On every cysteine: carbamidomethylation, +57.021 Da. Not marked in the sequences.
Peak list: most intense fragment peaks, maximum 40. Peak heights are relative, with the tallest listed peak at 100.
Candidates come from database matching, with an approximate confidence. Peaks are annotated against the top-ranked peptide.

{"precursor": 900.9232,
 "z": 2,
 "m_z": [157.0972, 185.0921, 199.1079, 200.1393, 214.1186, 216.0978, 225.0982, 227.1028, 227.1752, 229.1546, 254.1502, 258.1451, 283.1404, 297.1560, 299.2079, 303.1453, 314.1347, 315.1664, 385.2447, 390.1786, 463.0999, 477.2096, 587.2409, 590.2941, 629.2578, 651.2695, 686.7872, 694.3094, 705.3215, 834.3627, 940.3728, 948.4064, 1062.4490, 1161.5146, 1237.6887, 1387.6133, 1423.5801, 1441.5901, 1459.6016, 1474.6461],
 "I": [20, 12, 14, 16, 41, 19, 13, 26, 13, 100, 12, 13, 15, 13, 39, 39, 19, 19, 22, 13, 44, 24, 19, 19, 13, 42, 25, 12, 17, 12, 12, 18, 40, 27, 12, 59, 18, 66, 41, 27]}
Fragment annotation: 303.1453: y2 | 390.1786: y3 | 477.2096: y4 | 590.2941: y5 | 705.3215: y6 | 834.3627: y7 | 948.4064: y8 | 1062.4490: y9 | 1161.5146: y10 | 1387.6133: y12 | 694.3094: y12++ | 1474.6461: y13 | 157.0972: b2 | 214.1186: b3 | 258.1451: internal GIS | 314.1347: internal SPE | 315.1664: internal GGIS
Call: VGGISPEVNNEDLSSHF
Match probability: 0.99
Runners-up: n/a
Mods: none | Chemical formula: C77H117N21O29 | Calculated monoisotopic mass: 1799.8326 Da | Precursor error: -0.4 ppm | Protein: RRM domain-containing protein (sqd-1, Q4W5P0) | Residues: 33-49 | Species: Caenorhabditis elegans | Neutral mass: 1799.832 Da

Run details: Origin (species): Caenorhabditis elegans. The sample: strain: syp-4::ha(ie29); gfp::cosa-1(meIs8); genotype: HA-tagged SYP-4, GFP-tagged COSA-1; material: meiotic nuclei from germline; time: young adult (48 hours after L1); medium: peptone-enriched nematode growth medium with E. coli OP50; treatment: bait: anti-HA antibody (SYP-4::HA); extract: anti-HA immunoprecipitation, in-gel digestion. enzyme=chymotrypsin.